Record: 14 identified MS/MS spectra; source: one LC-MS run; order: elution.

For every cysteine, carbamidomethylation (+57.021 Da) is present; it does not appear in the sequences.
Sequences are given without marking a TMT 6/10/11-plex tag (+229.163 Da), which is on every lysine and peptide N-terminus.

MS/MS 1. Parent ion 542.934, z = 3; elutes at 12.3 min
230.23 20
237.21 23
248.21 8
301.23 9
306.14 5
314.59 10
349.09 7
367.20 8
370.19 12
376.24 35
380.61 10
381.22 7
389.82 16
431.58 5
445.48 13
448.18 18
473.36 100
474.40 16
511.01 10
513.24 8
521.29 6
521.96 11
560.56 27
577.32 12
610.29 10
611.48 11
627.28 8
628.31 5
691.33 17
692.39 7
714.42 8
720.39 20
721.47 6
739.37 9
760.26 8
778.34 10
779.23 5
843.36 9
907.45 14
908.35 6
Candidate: AM(ox)ENSECSPK
Match confidence: secure
Calculated mass: 1625.7795 Da | Source protein: Colipase (Clps, Q9CQC2) | Order taken from the database: C7-S8
Assignments: 376.24 (y1), 473.36 (y2), 237.21 (y2++), 720.39 (y4), 301.23 (b1), 448.18 (b2), 577.32 (b3), 691.33 (b4), 778.34 (b5), 389.82 (b5++), 907.45 (b6), 760.26 (b5-H2O), 445.48 (b6-H2O++), 474.40 (y2 isotope), 692.39 (b4 isotope), 721.47 (y4 isotope), 779.23 (b5 isotope), 908.35 (b6 isotope)

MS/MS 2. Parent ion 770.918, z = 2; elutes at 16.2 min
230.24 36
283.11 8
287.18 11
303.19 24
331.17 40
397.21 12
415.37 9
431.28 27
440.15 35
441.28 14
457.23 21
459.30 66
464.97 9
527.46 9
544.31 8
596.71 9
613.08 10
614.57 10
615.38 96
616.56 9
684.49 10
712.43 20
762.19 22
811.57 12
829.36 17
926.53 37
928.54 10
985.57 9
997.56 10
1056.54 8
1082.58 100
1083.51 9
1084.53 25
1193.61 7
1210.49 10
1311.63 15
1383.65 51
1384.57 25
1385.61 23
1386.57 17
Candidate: TQPGVVDASPGQR
Match confidence: secure
Calculated mass: 1539.8208 Da | Source protein: Papilin (Papln, Q9EPX2) | Order taken from the database: P10-R13
Assignments: 457.23 (y4), 544.31 (y5), 615.38 (y6), 829.36 (y8), 415.37 (y8++), 928.54 (y9), 464.97 (y9++), 985.57 (y10), 1082.58 (y11), 1210.49 (y12), 331.17 (b1), 459.30 (b2), 712.43 (b5), 811.57 (b6), 926.53 (b7), 997.56 (b8), 1084.53 (b9), 1193.61 (y12-NH3), 431.28 (a2), 684.49 (a5), 1056.54 (a9), 303.19 (y2 or a1), 762.19 (p-H2O++), 616.56 (y6 isotope), 1083.51 (y11 isotope)

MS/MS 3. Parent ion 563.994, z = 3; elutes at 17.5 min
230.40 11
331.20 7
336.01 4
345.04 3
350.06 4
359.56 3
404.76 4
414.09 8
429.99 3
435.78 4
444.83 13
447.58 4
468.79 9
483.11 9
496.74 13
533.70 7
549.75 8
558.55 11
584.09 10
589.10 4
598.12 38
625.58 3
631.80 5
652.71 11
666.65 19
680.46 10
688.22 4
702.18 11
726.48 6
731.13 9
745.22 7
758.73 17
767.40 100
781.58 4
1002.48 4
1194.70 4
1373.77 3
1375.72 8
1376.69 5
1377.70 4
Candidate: TKFETEHALR
Match confidence: secure
Calculated mass: 1688.9615 Da | Source protein: Keratin, type I cytoskeletal 19 (Krt19, P19001) | Order taken from the database: F3-E4
Assignments: 625.58 (y5), 726.48 (y6), 1002.48 (y8), 680.46 (y9++), 331.20 (b1), 345.04 (b2++), 483.11 (b4++), 533.70 (b5++), 1194.70 (b6), 598.12 (b6++), 666.65 (b7++), 444.83 (b7+++), 702.18 (b8++), 758.73 (b9++), 589.10 (b6-H2O++)

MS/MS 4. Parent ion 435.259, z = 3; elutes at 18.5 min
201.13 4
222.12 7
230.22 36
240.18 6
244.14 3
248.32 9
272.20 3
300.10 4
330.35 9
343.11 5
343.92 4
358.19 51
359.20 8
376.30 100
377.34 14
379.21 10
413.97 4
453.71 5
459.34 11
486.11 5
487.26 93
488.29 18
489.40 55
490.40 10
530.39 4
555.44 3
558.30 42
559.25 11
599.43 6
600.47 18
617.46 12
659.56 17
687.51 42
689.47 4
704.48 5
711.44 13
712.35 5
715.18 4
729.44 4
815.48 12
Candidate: QEAEQLK
Match confidence: secure
Calculated mass: 1302.7549 Da | Order taken from the database: none
Assignments: 376.30 (y1), 489.40 (y2), 617.46 (y3), 358.19 (b1), 487.26 (b2), 558.30 (b3), 687.51 (b4), 815.48 (b5), 599.43 (y3-H2O), 600.47 (y3-NH3), 729.44 (y4-NH3), 330.35 (a1), 459.34 (a2), 530.39 (a3), 359.20 (b1 isotope), 377.34 (y1 isotope), 488.29 (b2 isotope), 490.40 (y2 isotope), 559.25 (b3 isotope)

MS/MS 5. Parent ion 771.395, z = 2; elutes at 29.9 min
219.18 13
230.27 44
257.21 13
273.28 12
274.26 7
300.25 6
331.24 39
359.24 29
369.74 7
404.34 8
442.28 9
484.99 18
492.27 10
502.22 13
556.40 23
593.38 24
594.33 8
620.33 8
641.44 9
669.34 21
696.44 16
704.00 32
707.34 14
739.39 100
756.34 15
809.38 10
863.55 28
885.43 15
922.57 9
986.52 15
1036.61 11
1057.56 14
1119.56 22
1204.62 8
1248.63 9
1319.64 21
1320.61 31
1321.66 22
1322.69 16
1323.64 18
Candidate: EM(ox)NLSETAFVR
Match confidence: secure
Calculated mass: 1540.7758 Da | Source protein: Phenazine biosynthesis-like domain-containing protein 2 (Pbld2, Q9CXN7) | Order taken from the database: S5-E6, A8-R11
Assignments: 492.27 (y4), 593.38 (y5), 809.38 (y7), 922.57 (y8), 1036.61 (y9), 359.24 (b1), 620.33 (b3), 257.21 (y2-NH3), 404.34 (y3-NH3), 331.24 (a1), 594.33 (y5 isotope)

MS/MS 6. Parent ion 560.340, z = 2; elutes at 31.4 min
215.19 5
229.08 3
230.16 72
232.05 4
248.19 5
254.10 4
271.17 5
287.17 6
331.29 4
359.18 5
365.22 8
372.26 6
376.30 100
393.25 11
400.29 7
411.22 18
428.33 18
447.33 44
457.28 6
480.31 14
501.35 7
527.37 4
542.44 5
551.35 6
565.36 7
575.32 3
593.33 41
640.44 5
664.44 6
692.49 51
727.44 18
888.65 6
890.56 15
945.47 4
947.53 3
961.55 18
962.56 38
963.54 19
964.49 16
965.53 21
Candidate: YSLVPVGR
Match confidence: secure
Calculated mass: 1118.6651 Da | Source protein: Nectin-2 (Nectin2, P32507) | Order taken from the database: none
Assignments: 232.05 (y2), 331.29 (y3), 428.33 (y4), 527.37 (y5), 640.44 (y6), 727.44 (y7), 393.25 (b1), 480.31 (b2), 593.33 (b3), 692.49 (b4), 888.65 (b6), 945.47 (b7), 215.19 (y2-NH3), 411.22 (y4-NH3), 575.32 (b3-H2O), 365.22 (a1), 565.36 (a3), 664.44 (a4), 551.35 (p-H2O++)

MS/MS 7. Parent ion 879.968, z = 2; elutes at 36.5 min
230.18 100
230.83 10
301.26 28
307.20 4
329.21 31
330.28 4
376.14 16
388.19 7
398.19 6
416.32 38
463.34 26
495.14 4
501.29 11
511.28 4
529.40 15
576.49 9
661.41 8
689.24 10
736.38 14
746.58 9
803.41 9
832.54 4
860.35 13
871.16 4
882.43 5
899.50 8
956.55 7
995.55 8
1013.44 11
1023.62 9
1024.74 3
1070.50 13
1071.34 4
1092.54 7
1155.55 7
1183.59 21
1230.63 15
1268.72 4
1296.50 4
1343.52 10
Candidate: VSLCGGGYCISK
Match confidence: secure
Calculated mass: 1757.9210 Da | Source protein: Retinol dehydrogenase 7 (Rdh7, O88451) | Order taken from the database: none
Assignments: 376.14 (y1), 463.34 (y2), 576.49 (y3), 736.38 (y4), 899.50 (y5), 956.55 (y6), 1013.44 (y7), 1070.50 (y8), 1230.63 (y9), 1343.52 (y10), 329.21 (b1), 416.32 (b2), 529.40 (b3), 689.24 (b4), 746.58 (b5), 803.41 (b6), 860.35 (b7), 1023.62 (b8), 1183.59 (b9), 1296.50 (b10), 882.43 (y5-NH3), 398.19 (b2-H2O), 511.28 (b3-H2O), 301.26 (a1), 388.19 (a2), 501.29 (a3), 661.41 (a4), 832.54 (a7), 1155.55 (a9), 1268.72 (a10), 871.16 (p-H2O++), 1024.74 (b8 isotope), 1071.34 (y8 isotope)

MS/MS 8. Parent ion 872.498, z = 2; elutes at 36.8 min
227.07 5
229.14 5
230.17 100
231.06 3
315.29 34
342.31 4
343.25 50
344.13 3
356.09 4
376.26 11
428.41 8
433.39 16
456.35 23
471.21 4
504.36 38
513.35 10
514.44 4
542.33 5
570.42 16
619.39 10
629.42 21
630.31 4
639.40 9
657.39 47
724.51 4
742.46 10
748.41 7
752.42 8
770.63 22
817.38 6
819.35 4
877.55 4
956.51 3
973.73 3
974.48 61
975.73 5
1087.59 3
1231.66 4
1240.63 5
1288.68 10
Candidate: LLNSLPVDDDGK
Match confidence: secure
Calculated mass: 1742.9820 Da | Source protein: EF-hand calcium binding domain 3 (Efcab3, A0A1D5RLM8) | Order taken from the database: V7-D10
Assignments: 376.26 (y1), 433.39 (y2), 877.55 (y6), 974.48 (y7), 1087.59 (y8), 1288.68 (y10), 343.25 (b1), 456.35 (b2), 570.42 (b3), 657.39 (b4), 770.63 (b5), 956.51 (y7-H2O), 639.40 (b4-H2O), 752.42 (b5-H2O), 315.29 (a1), 428.41 (a2), 542.33 (a3), 629.42 (a4), 742.46 (a5)

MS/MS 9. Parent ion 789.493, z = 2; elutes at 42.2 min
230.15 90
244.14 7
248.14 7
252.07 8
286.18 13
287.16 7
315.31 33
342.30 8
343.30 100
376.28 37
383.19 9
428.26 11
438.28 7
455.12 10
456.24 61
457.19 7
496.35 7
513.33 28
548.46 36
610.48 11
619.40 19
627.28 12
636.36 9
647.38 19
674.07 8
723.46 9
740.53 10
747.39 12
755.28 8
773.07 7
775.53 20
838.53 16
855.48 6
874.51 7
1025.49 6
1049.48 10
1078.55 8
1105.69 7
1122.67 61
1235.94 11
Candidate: LLPGLDLNHK
Match confidence: secure
Calculated mass: 1576.9707 Da | Source protein: Neprilysin (Mme, Q61391) | Order taken from the database: none
Assignments: 376.28 (y1), 513.33 (y2), 627.28 (y3), 740.53 (y4), 855.48 (y5), 1025.49 (y7), 1122.67 (y8), 343.30 (b1), 456.24 (b2), 610.48 (b4), 723.46 (b5), 838.53 (b6), 496.35 (y2-NH3), 1105.69 (y8-NH3), 438.28 (b2-H2O), 315.31 (a1), 428.26 (a2 or y5++), 457.19 (b2 isotope)

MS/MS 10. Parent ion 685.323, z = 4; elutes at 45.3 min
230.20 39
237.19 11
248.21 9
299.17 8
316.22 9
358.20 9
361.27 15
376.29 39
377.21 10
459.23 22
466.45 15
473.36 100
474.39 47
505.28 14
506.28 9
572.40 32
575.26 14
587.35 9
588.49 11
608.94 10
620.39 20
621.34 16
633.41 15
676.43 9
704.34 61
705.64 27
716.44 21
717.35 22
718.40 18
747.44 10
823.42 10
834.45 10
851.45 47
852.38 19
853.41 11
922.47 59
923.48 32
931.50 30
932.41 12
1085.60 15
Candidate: MITEFAYGTGSCMEPSNCPK
Match confidence: secure
Calculated mass: 2737.2626 Da | Source protein: Sodium/glucose cotransporter 1 (Slc5a1, Q8C3K6) | Order taken from the database: I2-T3, G8-E14
Assignments: 376.29 (y1), 473.36 (y2), 237.19 (y2++), 633.41 (y3), 747.44 (y4), 834.45 (y5), 931.50 (y6), 466.45 (y6++), 361.27 (b1), 575.26 (b3), 704.34 (b4), 851.45 (b5), 922.47 (b6), 1085.60 (b7), 358.20 (y1-H2O), 676.43 (a4 or y9++), 377.21 (y1 isotope), 852.38 (b5 isotope), 923.48 (b6 isotope), 932.41 (y6 isotope)

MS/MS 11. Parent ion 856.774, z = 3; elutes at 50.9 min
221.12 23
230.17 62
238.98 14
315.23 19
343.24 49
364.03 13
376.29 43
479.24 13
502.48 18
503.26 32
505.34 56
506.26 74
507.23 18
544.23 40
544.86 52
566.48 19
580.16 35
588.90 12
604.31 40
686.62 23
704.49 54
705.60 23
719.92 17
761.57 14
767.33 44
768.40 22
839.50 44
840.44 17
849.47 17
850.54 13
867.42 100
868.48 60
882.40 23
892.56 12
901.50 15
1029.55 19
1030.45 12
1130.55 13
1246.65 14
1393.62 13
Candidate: IYPTYHTAFDTFDYVEK
Match confidence: secure
Calculated mass: 2567.2990 Da | Source protein: Aminopeptidase NAALADL1 (Naaladl1, Q7M758) | Order taken from the database: P3-T4, T7-A8, F9-D10
Assignments: 376.29 (y1), 505.34 (y2), 604.31 (y3), 767.33 (y4), 882.40 (y5), 1029.55 (y6), 1130.55 (y7), 343.24 (b1), 506.26 (b2), 704.49 (b4), 867.42 (b5), 503.26 (b6++), 588.90 (b8++), 719.92 (b10++), 901.50 (b13++), 849.47 (b5-H2O), 761.57 (b11-H2O++), 892.56 (b13-H2O++), 315.23 (a1), 839.50 (a5), 507.23 (b2 isotope), 705.60 (b4 isotope), 768.40 (y4 isotope), 868.48 (b5 isotope), 1030.45 (y6 isotope)

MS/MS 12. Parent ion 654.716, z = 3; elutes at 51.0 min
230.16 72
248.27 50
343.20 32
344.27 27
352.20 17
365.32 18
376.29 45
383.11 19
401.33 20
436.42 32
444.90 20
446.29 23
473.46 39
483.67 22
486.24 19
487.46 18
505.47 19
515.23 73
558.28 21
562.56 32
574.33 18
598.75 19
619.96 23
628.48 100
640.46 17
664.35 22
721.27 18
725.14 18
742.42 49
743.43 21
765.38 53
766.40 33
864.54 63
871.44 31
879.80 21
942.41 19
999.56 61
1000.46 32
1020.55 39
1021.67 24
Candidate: LGDLNEAGVVHNLLIR
Match confidence: secure
Calculated mass: 1961.1261 Da | Source protein: Unconventional myosin-VIIb (Myo7b, Q99MZ6) | Order taken from the database: G2-D3, L4-N5, N12-L13, L14-R16
Assignments: 401.33 (y3), 628.48 (y5), 765.38 (y6), 864.54 (y7), 1020.55 (y9), 343.20 (b1), 515.23 (b3), 742.42 (b5), 871.44 (b6), 942.41 (b7), 999.56 (b8), 743.43 (b5 isotope), 766.40 (y6 isotope), 1000.46 (b8 isotope), 1021.67 (y9 isotope)

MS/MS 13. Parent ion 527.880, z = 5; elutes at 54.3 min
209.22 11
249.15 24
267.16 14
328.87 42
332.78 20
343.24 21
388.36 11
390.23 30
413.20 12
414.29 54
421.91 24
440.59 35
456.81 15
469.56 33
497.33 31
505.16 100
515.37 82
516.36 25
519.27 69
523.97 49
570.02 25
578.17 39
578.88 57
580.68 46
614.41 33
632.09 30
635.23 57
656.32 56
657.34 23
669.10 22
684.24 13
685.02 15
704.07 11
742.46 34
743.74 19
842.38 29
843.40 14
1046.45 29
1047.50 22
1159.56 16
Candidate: IATVQHEFLHALGFWHEQSR
Match confidence: secure
Calculated mass: 2634.3658 Da | Source protein: Meprin A subunit beta (Mep1b, Q61847) | Order taken from the database: E7-L9, G13-F14, Q18-R20
Assignments: 390.23 (y3), 519.27 (y4), 656.32 (y5), 328.87 (y5++), 842.38 (y6), 421.91 (y6++), 1046.45 (y8), 1159.56 (y9), 684.24 (y11++), 456.81 (y11+++), 632.09 (y15+++), 343.24 (b1), 414.29 (b2), 515.37 (b3), 614.41 (b4), 742.46 (b5), 440.59 (b6++), 469.56 (b10+++), 497.33 (b3-H2O), 516.36 (b3 isotope), 657.34 (y5 isotope), 843.40 (y6 isotope), 1047.50 (y8 isotope)

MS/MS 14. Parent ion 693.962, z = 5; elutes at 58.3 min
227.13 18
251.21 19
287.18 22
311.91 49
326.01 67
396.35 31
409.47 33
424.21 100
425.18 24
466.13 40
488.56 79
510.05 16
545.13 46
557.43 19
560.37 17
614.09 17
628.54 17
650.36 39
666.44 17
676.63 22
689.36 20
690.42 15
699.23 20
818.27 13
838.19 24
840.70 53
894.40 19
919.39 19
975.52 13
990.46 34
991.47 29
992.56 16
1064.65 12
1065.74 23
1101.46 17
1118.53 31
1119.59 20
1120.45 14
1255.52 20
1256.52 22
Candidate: GHPEPLDLHLGMFLPTLLHQATEEQQER
Match confidence: secure
Calculated mass: 3464.7714 Da | Order taken from the database: P3-E4, P5-D7, H9-L10, G11-L14, P15-L18, Q25-R28
Assignments: 560.37 (y4), 689.36 (y5), 818.27 (y6), 919.39 (y7), 990.46 (y8), 1118.53 (y9), 1255.52 (y10), 840.70 (y14++), 1064.65 (y18++), 287.18 (b1), 424.21 (b2), 650.36 (b4), 326.01 (b4++), 975.52 (b7), 488.56 (b7++), 545.13 (b8++), 894.40 (b14++), 1101.46 (y9-NH3), 396.35 (a2), 425.18 (b2 isotope), 1119.59 (y9 isotope)

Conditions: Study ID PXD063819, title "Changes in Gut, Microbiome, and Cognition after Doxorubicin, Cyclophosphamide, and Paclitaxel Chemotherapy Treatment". Taxonomy: Mus musculus. Mice were treated with chemotherapy (doxorubicin, cyclophosphamide and paclitaxel) to relate intestinal inflammation, gut microbiome changes and cognitive changes. Proteins were quantified in one TMT multiplex combining treated and control samples, split into basic-pH super-fractions. Protein reduced, alkylated, chloroform/methanol extracted, trypsin digested, TMT 10-plex labelled and pooled; high-pH reversed-phase fractionation into 18 super-fractions; nanoLC C18 on Orbitrap Eclipse with SPS-MS3 reporter quantification. The protease here was trypsin. Which instrument? Orbitrap Eclipse. Expect fragment mass errors of up to 0.5 m/z.